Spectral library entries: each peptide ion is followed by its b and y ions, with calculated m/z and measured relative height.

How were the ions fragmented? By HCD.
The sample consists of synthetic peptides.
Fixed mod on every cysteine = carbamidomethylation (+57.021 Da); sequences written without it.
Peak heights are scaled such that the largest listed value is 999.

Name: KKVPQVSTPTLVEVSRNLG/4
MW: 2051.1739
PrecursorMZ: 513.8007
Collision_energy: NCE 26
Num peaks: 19
129.102 140 b2^2+
189.123 80 y2
323.188 60 y6^2+
356.266 40 b3
434.766 60 b8^2+
437.243 70 y8^2+
459.267 70 y4
533.816 360 b10^2+
546.299 470 y5
584.012 30 b16^3+
590.358 999 b11^2+
622.027 100 b17^3+
639.893 290 b12^2+
645.368 529 y6
704.414 330 b13^2+
774.410 739 y7
868.525 30 b8
873.479 110 y8
1179.710 30 b11

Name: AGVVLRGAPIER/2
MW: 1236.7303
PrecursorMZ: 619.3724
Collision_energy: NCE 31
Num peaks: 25
129.066 529 b2
175.119 999 y1
228.134 350 b3
304.162 340 y2
327.203 180 b4
362.727 50 b8^2+
399.733 20 y7^2+
411.253 60 b9^2+
417.246 440 y3
440.287 70 b5
456.275 50 y8^2+
505.809 30 y9^2+
514.298 559 y4
555.343 20 y10^2+
583.854 20 y11^2+
585.336 999 y5
596.388 210 b6
642.357 609 y6
653.409 50 b7
724.446 300 b8
798.458 250 y7
911.542 490 y8
934.583 170 b10
1010.611 450 y9
1063.626 599 b11

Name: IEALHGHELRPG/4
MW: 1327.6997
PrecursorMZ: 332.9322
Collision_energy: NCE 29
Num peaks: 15
173.092 569 y2
301.491 220 y8^3+
329.193 190 y3
339.186 180 y9^3+
354.693 150 y6^2+
362.865 60 y10^3+
383.204 420 y7^2+
405.879 100 y11^3+
442.277 450 y4
451.733 999 y8^2+
508.275 270 y9^2+
543.794 70 y10^2+
571.320 529 y5
708.379 220 y6
765.400 559 y7

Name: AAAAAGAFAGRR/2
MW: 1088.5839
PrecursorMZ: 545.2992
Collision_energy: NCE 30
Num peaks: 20
143.081 709 b2
175.119 829 y1
214.119 999 b3
285.156 879 b4
356.193 350 b5
367.706 150 y7^2+
403.225 280 y8^2+
413.214 789 b6
438.744 400 y9^2+
459.279 90 y4
474.262 699 y10^2+
484.251 120 b7
509.781 549 y11^2+
606.347 180 y5
631.320 150 b8
702.357 200 b9
734.406 579 y7
805.443 460 y8
876.480 120 y9
915.480 400 b11

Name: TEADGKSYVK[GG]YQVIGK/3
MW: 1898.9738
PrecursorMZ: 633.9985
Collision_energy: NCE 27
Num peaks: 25
147.113 20 y1
204.134 140 y2
231.098 390 b2
302.135 40 b3
317.218 80 y3
416.287 50 y4
417.162 20 b4
475.277 50 y7^2+
524.811 30 y8^2+
544.345 50 y5
597.293 20 b10^2+
602.278 10 b6
707.409 150 y6
713.906 20 y11^2+
742.417 180 y12^2+
792.389 20 b13^2+
799.930 180 y13^2+
835.449 999 y14^2+
852.373 30 b8
899.970 90 y15^2+
949.547 90 y7
951.442 30 b9
1048.615 30 y8
1211.678 20 y9
1298.710 50 y10

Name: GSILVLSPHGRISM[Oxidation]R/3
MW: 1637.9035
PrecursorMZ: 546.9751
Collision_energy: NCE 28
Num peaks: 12
175.119 20 y1
258.145 200 b3
371.229 130 b4
470.297 60 b5
485.256 120 y8^2+
528.772 350 y9^2+
585.314 939 y10^2+
634.848 999 y11^2+
659.385 150 b13^2+
670.413 10 b7
691.390 799 y12^2+
747.932 30 y13^2+

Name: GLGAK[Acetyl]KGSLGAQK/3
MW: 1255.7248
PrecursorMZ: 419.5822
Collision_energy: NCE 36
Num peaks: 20
147.113 390 y1
171.113 500 b2
228.134 100 b3
258.661 10 y5^2+
275.171 230 y2
299.171 689 b4
346.208 160 y3
371.216 10 b8^2+
394.735 60 y8^2+
403.230 539 y4
469.277 20 b5
479.788 270 y9^2+
515.306 120 y10^2+
516.314 170 y5
543.817 350 y11^2+
603.346 120 y6
660.367 999 y7
741.425 80 b8
788.462 609 y8
958.568 80 y9

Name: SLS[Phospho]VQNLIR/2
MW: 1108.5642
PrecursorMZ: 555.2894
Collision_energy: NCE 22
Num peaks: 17
175.119 260 y1
201.123 569 b2
288.203 220 y2
322.198 20 y5^2+
368.122 140 b3
371.732 10 y6^2+
401.287 120 y3
455.231 90 y7^2+
511.773 90 y8^2+
515.330 380 y4
595.249 60 b5
643.389 809 y5
709.292 20 b6
742.457 220 y6
822.376 60 b7
909.455 999 y7
935.460 30 b8

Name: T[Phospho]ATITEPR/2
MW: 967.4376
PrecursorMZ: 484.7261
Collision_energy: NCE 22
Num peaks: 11
175.119 20 y1
253.058 170 b2
272.172 749 y2
354.106 180 b3
358.701 90 y6^2+
401.214 170 y3
467.190 30 b4
502.262 999 y4
615.346 729 y5
716.394 340 y6
787.431 40 y7

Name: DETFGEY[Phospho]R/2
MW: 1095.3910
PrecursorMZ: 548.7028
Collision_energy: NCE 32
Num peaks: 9
175.119 110 y1
245.077 370 b2
346.124 120 b3
376.144 60 y5^2+
418.149 180 y2
547.191 80 y3
604.213 999 y4
751.281 529 y5
852.329 380 y6